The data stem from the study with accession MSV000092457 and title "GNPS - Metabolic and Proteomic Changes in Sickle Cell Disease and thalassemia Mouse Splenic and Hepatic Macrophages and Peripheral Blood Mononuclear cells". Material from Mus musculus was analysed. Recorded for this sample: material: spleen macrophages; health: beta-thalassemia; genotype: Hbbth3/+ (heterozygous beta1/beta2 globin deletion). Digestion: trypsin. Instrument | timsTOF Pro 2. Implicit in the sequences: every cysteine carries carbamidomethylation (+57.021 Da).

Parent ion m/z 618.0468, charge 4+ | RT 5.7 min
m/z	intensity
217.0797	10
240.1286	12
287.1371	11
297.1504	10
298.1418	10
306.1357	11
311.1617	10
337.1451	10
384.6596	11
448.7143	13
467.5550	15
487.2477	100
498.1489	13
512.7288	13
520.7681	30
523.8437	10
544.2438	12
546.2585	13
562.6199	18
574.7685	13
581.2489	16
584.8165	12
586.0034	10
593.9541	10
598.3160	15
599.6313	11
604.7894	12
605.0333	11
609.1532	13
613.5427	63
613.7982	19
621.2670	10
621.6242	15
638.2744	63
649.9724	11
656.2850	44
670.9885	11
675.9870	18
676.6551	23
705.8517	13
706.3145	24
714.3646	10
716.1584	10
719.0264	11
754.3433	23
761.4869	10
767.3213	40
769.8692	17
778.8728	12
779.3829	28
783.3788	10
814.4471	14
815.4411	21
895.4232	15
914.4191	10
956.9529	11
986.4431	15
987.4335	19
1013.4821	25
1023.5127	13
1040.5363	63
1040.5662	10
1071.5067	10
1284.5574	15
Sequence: EGEKPDEKESGDKPEAQKPNEK (prob. 90%)
Molecular formula: C102H165N29O42 | Mass error: -3.5 ppm | Bonds covered: 8 of 21 | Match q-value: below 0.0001 | Source protein: Hypoxia up-regulated protein 1 (Hyou1, Q9JKR6) | Observed mass: 2468.158 Da | Order taken from the database: E1-K4, P5-D6, E7-K8, S10-D12, P14-E15, A16-K18, P19-K22
Peak labels:
217.0797	10	internal ES
240.1286	12	unknown
287.1371	11	unknown
297.1504	10	unknown
298.1418	10	unknown
306.1357	11	unknown
311.1617	10	unknown
337.1451	10	unknown
384.6596	11	b7-NH3^2+
448.7143	13	unknown
467.5550	15	unknown
487.2477	100	y4
498.1489	13	unknown
512.7288	13	b9-H2O^2+
520.7681	30	y9^2+
523.8437	10	unknown
544.2438	12	unknown
546.2585	13	unknown
562.6199	18	unknown
574.7685	13	unknown
581.2489	16	unknown
584.8165	12	y10^2+
586.0034	10	unknown
593.9541	10	unknown
598.3160	15	y5-NH3
599.6313	11	unknown
604.7894	12	unknown
605.0333	11	unknown
609.1532	13	unknown
613.5427	63	parent-H2O^4+
613.7982	19	parent-NH3^4+
621.2670	10	unknown
621.6242	15	unknown
638.2744	63	b6-H2O
649.9724	11	unknown
656.2850	44	b6
670.9885	11	unknown
675.9870	18	y18^3+
676.6551	23	unknown
705.8517	13	y13-NH3^2+
706.3145	24	b13-H2O^2+
714.3646	10	y13^2+
716.1584	10	unknown
719.0264	11	unknown
754.3433	23	unknown
761.4869	10	unknown
767.3213	40	b7-H2O
769.8692	17	y14-H2O^2+
778.8728	12	y14^2+
779.3829	28	unknown
783.3788	10	unknown
814.4471	14	y7
815.4411	21	unknown
895.4232	15	b8-H2O
914.4191	10	unknown
956.9529	11	unknown
986.4431	15	unknown
987.4335	19	unknown
1013.4821	25	y18^2+
1023.5127	13	y9-NH3
1040.5363	63	y9
1040.5662	10	unknown
1071.5067	10	unknown
1284.5574	15	unknown